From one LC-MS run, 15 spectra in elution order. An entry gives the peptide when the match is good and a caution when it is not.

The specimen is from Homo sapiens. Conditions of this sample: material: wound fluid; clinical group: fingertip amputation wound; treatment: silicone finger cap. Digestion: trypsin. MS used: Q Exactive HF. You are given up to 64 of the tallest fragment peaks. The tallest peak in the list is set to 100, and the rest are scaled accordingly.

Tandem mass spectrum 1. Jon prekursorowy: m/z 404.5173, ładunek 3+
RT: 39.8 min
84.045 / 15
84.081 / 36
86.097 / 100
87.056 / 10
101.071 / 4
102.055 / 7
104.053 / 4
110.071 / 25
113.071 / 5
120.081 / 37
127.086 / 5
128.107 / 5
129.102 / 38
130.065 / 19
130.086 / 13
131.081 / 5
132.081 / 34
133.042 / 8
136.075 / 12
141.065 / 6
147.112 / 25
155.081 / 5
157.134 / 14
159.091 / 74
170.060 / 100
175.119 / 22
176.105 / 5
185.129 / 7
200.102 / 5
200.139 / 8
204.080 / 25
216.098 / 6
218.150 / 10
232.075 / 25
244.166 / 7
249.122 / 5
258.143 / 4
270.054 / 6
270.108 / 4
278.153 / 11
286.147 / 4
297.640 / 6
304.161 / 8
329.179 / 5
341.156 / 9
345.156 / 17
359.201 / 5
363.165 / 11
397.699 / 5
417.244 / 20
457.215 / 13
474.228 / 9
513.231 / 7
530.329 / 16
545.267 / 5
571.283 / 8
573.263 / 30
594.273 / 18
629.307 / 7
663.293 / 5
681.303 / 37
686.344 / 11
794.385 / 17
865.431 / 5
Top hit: WC[Carbamidomethyl]ALSHH[Oxidation]ER
Chance of being right: 75%
Next best: something else (25%)
Peak assignments: 86.10 is imm(L/I) | 159.09 is imm(W) | 681.30 is y5 | 110.07 is imm(H) | 175.12 is y1 | 594.27 is y4 | 794.39 is y6 | 345.16 is internal C[Carbamidomethyl]AL | 84.05 is imm(E-H2O) | 457.22 is y3 | 341.16 is y5++ | 133.04 is imm(C(cam)) | 304.16 is y2 | 102.06 is imm(E) | 513.23 is y8++ | 297.64 is y4++ | 397.70 is y6++ | 865.43 is y7 | 663.29 is y5-H2O | 286.15 is y2-H2O

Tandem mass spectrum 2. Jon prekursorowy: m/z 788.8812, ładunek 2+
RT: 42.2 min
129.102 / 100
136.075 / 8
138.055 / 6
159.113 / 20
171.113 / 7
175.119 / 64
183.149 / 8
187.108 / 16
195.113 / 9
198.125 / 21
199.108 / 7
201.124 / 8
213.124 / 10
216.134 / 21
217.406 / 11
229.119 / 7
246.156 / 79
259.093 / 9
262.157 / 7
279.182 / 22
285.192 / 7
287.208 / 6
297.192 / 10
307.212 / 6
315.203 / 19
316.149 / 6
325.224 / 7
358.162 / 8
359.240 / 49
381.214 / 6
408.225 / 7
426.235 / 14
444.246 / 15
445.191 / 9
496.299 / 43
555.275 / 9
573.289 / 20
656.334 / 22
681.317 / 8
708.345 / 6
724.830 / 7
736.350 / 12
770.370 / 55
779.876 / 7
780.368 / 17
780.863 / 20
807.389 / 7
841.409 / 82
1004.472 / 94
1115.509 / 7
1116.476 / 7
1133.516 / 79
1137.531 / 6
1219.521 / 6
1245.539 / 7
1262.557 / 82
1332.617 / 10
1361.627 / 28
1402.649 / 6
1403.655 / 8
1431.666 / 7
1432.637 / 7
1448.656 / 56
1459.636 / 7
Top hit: no confident match

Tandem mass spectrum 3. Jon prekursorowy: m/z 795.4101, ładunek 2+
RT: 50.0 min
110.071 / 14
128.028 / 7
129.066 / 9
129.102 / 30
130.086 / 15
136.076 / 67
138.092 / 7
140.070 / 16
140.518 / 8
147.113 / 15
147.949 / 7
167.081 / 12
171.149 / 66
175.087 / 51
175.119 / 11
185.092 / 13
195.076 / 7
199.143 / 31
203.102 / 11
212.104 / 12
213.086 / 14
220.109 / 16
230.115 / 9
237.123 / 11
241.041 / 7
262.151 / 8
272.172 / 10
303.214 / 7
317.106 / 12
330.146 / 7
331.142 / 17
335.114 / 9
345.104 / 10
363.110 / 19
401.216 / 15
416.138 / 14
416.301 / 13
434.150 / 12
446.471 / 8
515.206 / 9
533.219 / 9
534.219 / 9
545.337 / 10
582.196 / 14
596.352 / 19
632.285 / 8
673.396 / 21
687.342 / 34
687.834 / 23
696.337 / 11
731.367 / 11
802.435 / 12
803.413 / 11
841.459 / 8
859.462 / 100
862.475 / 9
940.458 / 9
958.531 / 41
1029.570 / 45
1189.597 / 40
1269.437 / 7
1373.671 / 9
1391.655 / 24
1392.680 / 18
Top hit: VVW[Oxidation]C[Carbamidomethyl]AVGEQELRK
Chance of being right: 90%
Next best: none in contention
Peak assignments: 859.46 is y7 | 171.15 is a2 | 1029.57 is y9 | 958.53 is y8 | 1189.60 is y10 | 687.34 is y11-H2O++ | 199.14 is b2 | 129.10 is y1-H2O | 1391.66 is y11 | 687.83 is y11-NH3++ | 673.40 is y5 | 363.11 is internal W[Oxidation]C[Carbamidomethyl] | 331.14 is internal C[Carbamidomethyl]AV | 401.22 is b3 | 130.09 is y1-NH3 | 147.11 is y1 | 416.30 is y3 | 434.15 is internal W[Oxidation]C[Carbamidomethyl]A | 802.44 is y6 | 696.34 is y11++ | 731.37 is b6 | 545.34 is y4 | 335.11 is internal W[Oxidation]C[Carbamidomethyl]-CO | 533.22 is internal VW[Oxidation]C[Carbamidomethyl]A | 1373.67 is y11-H2O | 841.46 is y7-H2O | 632.29 is b5 | 303.21 is y2

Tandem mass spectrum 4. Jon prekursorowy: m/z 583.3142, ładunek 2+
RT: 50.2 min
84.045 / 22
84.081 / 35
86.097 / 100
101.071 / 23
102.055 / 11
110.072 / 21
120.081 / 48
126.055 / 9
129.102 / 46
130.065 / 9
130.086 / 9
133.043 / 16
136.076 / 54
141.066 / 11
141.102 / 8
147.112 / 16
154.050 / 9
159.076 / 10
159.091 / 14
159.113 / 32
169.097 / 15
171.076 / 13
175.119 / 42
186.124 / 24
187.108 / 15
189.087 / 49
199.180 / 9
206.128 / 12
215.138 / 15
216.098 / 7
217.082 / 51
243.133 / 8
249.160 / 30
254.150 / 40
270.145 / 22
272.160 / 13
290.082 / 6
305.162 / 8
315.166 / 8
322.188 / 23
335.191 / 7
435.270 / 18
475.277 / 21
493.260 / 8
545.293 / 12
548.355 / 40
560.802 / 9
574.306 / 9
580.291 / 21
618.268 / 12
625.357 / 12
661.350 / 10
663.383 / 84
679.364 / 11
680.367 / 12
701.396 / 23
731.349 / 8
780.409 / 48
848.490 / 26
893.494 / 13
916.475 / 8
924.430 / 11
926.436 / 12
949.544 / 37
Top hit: SETK[Carbamidomethyl]DLLFR
Chance of being right: 75%
Next best: something else (25%)
Peak assignments: 86.10 is imm(L/I) | 663.38 is y5 | 217.08 is b2 | 189.09 is a2 | 120.08 is imm(F) | 175.12 is y1 | 548.36 is y4 | 949.54 is y7 | 848.49 is y6 | 322.19 is y2 | 84.05 is imm(E-H2O) | 475.28 is y7++ | 435.27 is y3 | 618.27 is b5 | 102.06 is imm(E) | 574.31 is precursor-H2O++ | 731.35 is b6 | 305.16 is y2-NH3

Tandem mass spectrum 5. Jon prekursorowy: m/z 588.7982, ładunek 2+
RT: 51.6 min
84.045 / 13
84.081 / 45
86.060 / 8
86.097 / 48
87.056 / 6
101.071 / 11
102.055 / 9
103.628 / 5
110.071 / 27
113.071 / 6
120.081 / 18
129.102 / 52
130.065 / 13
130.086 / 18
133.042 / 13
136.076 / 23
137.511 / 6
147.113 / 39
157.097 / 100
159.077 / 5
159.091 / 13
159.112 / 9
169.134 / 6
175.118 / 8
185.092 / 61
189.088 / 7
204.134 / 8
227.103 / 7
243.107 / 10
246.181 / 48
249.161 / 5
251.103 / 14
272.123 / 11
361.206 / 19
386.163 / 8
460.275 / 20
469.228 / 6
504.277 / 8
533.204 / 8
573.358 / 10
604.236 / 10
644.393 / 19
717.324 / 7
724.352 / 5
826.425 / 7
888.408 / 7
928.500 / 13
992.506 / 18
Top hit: [Delta:H(2)C(2)]-SASNM[Oxidation]AIVDVK
Chance of being right: 85%
Next best: something else (15%)
Peak assignments: 157.10 is a2 | 185.09 is b2 | 129.10 is y1-H2O | 86.10 is imm(L/I) | 246.18 is y2 | 84.08 is imm(K-NH3) | 147.11 is y1 | 460.28 is y4 | 361.21 is y3 | 644.39 is y6 | 130.09 is y1-NH3 | 992.51 is y9 | 272.12 is b3 | 573.36 is y5 | 604.24 is b6 | 86.06 is a1 | 533.20 is b5 | 386.16 is b4 | 717.32 is b7 | 87.06 is imm(N) | 159.08 is internal AS

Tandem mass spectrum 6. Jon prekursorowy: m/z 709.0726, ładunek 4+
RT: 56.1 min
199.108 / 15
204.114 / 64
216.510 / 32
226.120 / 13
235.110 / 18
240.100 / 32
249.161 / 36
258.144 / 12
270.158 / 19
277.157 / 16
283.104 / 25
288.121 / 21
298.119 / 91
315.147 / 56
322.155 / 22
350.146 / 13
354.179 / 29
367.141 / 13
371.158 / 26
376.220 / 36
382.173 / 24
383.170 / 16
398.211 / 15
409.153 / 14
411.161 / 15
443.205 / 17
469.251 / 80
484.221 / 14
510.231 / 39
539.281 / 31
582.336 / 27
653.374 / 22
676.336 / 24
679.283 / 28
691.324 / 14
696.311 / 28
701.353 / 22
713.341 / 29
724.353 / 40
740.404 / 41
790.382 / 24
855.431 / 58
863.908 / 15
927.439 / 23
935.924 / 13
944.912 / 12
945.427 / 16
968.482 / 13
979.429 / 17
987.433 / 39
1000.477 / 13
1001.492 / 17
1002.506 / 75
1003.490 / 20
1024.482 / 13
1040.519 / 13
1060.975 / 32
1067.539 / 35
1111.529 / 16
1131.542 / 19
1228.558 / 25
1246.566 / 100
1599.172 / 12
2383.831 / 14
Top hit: WQQGNVFSC[Carbamidomethyl]SVM[Oxidation]H[Oxidation]EALHNHYTQK
Chance of being right: 60%
Next best: something else (40%)
Peak assignments: 298.12 is b2-NH3 | 315.15 is b2 | 987.43 is y16++ | 376.22 is y3 | 1060.98 is y17++ | 539.28 is y4 | 713.34 is b6 | 696.31 is b6-NH3 | 676.34 is y5 | 790.38 is y6 | 927.44 is y7 | 443.21 is b3 | 863.91 is y14++ | 226.12 is y5+++ | 1040.52 is y8 | 258.14 is y2-NH3 | 944.91 is b16-H2O++

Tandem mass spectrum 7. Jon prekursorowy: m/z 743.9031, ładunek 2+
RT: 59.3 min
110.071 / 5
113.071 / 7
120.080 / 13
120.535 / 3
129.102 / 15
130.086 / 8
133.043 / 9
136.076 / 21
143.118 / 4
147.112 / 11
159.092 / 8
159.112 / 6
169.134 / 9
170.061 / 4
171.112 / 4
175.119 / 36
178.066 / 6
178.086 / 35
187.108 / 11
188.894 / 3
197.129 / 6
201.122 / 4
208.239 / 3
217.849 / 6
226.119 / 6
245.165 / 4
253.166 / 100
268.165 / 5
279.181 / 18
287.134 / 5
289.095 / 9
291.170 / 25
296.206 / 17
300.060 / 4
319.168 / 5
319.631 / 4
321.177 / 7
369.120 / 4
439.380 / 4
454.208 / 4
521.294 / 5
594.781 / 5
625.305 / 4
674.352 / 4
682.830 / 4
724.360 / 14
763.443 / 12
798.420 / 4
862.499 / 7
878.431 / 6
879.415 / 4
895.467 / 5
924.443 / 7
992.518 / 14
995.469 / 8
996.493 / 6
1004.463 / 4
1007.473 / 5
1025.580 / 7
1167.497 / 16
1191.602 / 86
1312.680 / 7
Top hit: [Delta:H(2)C(2)]-LRPVAAEVYGTER
Chance of being right: 85%
Next best: something else (15%)
Peak assignments: 1191.60 is y11 | 175.12 is y1 | 136.08 is imm(Y) | 279.18 is b2-NH3 | 296.21 is b2 | 724.36 is y6 | 763.44 is b7 | 995.47 is y9 | 1312.68 is b12 | 862.50 is b8 | 924.44 is y8 | 1025.58 is b9 | 268.17 is internal PVA | 287.13 is y2-NH3 | 674.35 is y12++ | 625.31 is y5 | 454.21 is y8-NH3++

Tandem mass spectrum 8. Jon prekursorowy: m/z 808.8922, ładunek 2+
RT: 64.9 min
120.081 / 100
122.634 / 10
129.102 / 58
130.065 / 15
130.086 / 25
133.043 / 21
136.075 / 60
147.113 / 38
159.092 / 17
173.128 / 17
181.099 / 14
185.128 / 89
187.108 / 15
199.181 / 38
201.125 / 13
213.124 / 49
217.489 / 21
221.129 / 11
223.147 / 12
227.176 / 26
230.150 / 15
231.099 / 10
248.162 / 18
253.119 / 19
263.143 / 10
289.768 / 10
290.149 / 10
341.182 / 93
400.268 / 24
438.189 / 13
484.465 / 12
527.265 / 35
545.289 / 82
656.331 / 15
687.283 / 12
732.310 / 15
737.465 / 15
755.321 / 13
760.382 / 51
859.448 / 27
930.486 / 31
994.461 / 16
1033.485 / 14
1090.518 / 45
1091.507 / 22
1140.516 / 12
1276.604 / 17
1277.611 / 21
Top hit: [Delta:H(2)C(2)]-SVQWC[Carbamidomethyl]AVSQPEATK
Chance of being right: 85%
Next best: something else (15%)
Peak assignments: 341.18 is b3 | 185.13 is a2 | 545.29 is y5 | 129.10 is y1-H2O | 760.38 is y7 | 213.12 is b2 | 1090.52 is y10 | 147.11 is y1 | 527.27 is b4 | 930.49 is y9 | 859.45 is y8 | 130.09 is y1-NH3 | 1277.61 is y11 isotope | 133.04 is imm(C(cam)) | 248.16 is y2 | 1276.60 is y11 | 159.09 is imm(W) | 187.11 is internal VS | 230.15 is y2-H2O | 656.33 is y6-NH3 | 687.28 is b5

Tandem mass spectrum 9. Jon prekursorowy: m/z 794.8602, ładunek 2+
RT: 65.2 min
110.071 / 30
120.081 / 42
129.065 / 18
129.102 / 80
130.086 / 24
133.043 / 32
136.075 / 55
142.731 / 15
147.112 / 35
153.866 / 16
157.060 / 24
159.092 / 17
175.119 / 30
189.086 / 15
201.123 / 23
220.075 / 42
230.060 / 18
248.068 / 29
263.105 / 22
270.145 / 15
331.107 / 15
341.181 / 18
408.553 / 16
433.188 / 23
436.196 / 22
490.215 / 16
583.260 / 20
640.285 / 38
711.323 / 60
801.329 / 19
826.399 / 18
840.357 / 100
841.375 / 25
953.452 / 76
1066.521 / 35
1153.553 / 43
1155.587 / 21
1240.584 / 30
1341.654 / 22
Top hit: no reliable match

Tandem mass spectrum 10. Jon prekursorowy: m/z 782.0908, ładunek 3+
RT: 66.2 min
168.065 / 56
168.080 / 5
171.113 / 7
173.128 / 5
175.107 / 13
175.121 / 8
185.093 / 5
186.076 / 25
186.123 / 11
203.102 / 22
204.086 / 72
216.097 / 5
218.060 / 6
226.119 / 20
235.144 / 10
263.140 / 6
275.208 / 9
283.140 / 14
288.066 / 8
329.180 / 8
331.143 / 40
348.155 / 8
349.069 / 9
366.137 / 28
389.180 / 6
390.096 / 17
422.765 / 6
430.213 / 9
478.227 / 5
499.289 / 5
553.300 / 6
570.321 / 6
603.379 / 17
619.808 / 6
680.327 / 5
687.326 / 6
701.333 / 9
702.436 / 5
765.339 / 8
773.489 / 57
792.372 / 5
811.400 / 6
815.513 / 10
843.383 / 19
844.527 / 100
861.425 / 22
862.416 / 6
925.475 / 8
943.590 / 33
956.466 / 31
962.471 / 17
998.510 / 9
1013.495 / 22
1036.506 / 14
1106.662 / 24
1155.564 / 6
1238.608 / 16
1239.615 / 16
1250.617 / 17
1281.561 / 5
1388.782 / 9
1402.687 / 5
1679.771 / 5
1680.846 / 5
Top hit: TTYEK[Carbamidomethyl]YLGPQYVAGITNLKK
Chance of being right: 55%
Next best: TTYE[Carbamidomethyl]KYLGPQYVAGITNLKK (20%); something else (25%)
The doubt is over which residue is modified.
Peak assignments (top candidate): 844.53 is y8 | 773.49 is y7 | 943.59 is y9 | 956.47 is b7 | 1106.66 is y10 | 203.10 is b2 | 1013.50 is b8 | 226.12 is internal PQ | 843.38 is b6 | 603.38 is y5 | 1239.62 is b10 isotope | 1238.61 is b10 | 283.14 is internal GPQ | 175.11 is a2 | 235.14 is internal YV-CO | 1388.78 is y13 | 275.21 is y2 | 701.33 is b11++ | 329.18 is internal ITN | 348.16 is b3-H2O | 171.11 is internal LG | 619.81 is b10++ | 422.77 is y8++ | 263.14 is internal YV | 389.18 is internal PQY | 216.10 is internal TN | 680.33 is b5 | 185.09 is b2-H2O | 478.23 is internal YEK[Carbamidomethyl]

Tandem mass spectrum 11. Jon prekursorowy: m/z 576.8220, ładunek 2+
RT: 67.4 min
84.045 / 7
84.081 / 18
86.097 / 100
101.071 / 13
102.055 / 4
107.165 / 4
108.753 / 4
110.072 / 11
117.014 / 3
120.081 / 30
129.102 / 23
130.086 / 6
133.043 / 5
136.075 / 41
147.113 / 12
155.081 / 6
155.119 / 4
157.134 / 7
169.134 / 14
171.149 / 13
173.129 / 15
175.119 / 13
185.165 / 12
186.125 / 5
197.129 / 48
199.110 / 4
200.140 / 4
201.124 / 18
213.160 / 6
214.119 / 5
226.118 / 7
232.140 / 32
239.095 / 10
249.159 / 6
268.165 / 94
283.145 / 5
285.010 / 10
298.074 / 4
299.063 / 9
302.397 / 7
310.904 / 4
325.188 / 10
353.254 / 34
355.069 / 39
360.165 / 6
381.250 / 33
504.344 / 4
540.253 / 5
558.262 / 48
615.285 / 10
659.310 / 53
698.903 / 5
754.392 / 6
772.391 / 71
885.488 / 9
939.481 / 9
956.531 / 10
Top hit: [Delta:H(2)C(2)]-LGAILTPNDGR
Chance of being right: 85%
Next best: something else (15%)
Peak assignments: 86.10 is imm(L/I) | 268.17 is b3 | 772.39 is y7 | 659.31 is y6 | 197.13 is b2 | 558.26 is y5 | 353.25 is a4 | 381.25 is b4 | 232.14 is y2 | 169.13 is a2 | 175.12 is y1 | 956.53 is y9 | 885.49 is y8 | 939.48 is y9-NH3 | 754.39 is y7-H2O | 540.25 is y5-H2O | 199.11 is internal TP

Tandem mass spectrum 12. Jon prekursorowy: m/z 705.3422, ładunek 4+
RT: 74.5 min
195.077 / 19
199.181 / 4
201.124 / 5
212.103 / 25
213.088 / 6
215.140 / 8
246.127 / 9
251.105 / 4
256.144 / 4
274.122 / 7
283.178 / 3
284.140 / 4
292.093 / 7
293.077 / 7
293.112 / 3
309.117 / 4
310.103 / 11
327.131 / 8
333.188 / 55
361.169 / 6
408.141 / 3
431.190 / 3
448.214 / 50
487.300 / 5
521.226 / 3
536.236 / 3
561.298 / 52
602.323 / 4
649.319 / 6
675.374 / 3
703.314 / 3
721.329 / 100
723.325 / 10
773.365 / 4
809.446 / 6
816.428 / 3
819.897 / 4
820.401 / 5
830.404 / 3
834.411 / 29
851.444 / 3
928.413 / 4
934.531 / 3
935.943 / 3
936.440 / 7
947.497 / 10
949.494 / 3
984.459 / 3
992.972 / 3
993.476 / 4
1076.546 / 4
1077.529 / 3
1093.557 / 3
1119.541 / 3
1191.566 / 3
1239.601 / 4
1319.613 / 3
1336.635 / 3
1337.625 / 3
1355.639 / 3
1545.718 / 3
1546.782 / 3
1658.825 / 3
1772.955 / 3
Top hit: NPDPWAK[Carbamidomethyl]NLNEKDYELLC[Carbamidomethyl]LDGTR
Chance of being right: 60%
Next best: NPDPWAKNLNE[Carbamidomethyl]KDYELLC[Carbamidomethyl]LDGTR (5%); something else (35%)
The doubt is over which residue is modified.
Peak assignments (top candidate): 721.33 is y6 | 333.19 is y3 | 561.30 is y5 | 448.21 is y4 | 834.41 is y7 | 212.10 is b2 | 195.08 is b2-NH3 | 310.10 is b3-NH3 | 947.50 is y8 | 246.13 is internal LC[Carbamidomethyl]-CO | 327.13 is b3 | 936.44 is b15++ | 274.12 is internal LC[Carbamidomethyl] | 213.09 is internal PD | 361.17 is y6++ | 993.48 is b16++ isotope | 1239.60 is y10 | 256.14 is internal PW-CO | 1076.55 is y9 | 284.14 is internal PW | 309.12 is b3-H2O | 408.14 is internal DYE | 984.46 is b16-NH3++ | 293.11 is internal YE | 431.19 is y4-NH3 | 703.31 is y6-H2O | 1319.61 is b11-NH3 | 536.24 is internal EKDY | 1336.64 is b11 | 521.23 is internal DYEL | 992.97 is b16++

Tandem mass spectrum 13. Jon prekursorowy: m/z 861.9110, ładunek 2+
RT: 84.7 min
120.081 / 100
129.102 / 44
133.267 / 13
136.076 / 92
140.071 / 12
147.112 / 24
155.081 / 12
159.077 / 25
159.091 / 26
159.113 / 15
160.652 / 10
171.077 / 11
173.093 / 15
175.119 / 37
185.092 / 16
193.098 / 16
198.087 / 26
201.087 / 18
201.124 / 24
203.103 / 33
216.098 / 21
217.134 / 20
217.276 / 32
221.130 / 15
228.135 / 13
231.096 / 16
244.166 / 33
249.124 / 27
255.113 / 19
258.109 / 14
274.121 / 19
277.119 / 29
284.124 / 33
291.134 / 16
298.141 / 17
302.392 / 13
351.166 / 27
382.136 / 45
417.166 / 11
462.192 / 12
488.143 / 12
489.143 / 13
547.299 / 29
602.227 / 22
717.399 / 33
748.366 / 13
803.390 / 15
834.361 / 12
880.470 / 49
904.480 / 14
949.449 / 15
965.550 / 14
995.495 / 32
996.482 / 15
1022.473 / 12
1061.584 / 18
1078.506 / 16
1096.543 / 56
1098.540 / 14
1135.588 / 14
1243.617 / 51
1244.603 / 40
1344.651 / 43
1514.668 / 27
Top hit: ASGYTFTS[Formyl]YGISWVR
Chance of being right: 90%
Next best: none in contention
Peak assignments: 120.08 is imm(F) | 136.08 is imm(Y) | 1096.54 is y9 | 1243.62 is y10 | 880.47 is y7 | 1344.65 is y11 | 175.12 is y1 | 717.40 is y6 | 995.50 is y8 | 547.30 is y4 | 159.09 is imm(W) | 198.09 is b3-H2O | 159.08 is b2 | 216.10 is b3

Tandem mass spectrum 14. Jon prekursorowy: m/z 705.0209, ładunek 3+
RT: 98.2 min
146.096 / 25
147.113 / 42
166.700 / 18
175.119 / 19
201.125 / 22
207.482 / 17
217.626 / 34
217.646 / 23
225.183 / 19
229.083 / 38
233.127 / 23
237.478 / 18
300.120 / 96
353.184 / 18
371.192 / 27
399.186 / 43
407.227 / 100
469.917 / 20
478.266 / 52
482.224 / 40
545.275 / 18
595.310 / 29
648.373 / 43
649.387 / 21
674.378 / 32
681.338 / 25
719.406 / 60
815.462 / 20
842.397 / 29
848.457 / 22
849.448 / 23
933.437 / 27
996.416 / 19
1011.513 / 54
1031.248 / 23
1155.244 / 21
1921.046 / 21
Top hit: [Acetyl]-ADAVTLDGGFIYEAGLAPYK
Chance of being right: 90%
Next best: none in contention
Peak assignments: 407.23 is y3 | 300.12 is b3 | 719.41 is y7 | 1011.51 is y9 | 478.27 is y4 | 399.19 is b4 | 648.37 is y6 | 147.11 is y1 | 482.22 is b5-H2O | 229.08 is b2 | 842.40 is b9 | 595.31 is b6-H2O | 371.19 is a4 | 201.13 is internal VT | 848.46 is y8

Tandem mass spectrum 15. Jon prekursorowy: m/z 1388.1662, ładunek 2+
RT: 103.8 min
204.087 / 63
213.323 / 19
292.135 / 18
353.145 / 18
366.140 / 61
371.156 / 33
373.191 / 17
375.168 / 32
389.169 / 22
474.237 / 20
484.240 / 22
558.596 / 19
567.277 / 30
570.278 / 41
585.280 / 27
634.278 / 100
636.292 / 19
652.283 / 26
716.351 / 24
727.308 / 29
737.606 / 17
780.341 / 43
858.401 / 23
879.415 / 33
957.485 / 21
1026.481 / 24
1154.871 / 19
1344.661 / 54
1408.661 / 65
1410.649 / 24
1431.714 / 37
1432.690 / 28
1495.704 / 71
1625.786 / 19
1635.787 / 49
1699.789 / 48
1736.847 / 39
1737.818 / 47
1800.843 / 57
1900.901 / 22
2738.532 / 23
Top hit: ESATITC[Carbamidomethyl]LVTGFSPADVFVQW[Oxidation]M[Oxidation]QR
Chance of being right: 35%
Next best: something else (65%)
Peak assignments: 634.28 is y4-H2O | 1495.70 is y12 | 1408.66 is y11 | 1800.84 is y15 | 1344.66 is y11-CH4SO | 1635.79 is y14-CH4SO | 1699.79 is y14 | 780.34 is y5 | 1736.85 is y15-CH4SO | 879.42 is y6 | 371.16 is b4-H2O | 375.17 is internal ITC[Carbamidomethyl] | 585.28 is b6-H2O | 652.28 is y4 | 716.35 is y5-CH4SO | 1026.48 is y7 | 858.40 is b8-H2O | 389.17 is b4 | 484.24 is b5-H2O | 957.49 is b9-H2O | 474.24 is internal TC[Carbamidomethyl]LV | 373.19 is internal C[Carbamidomethyl]LV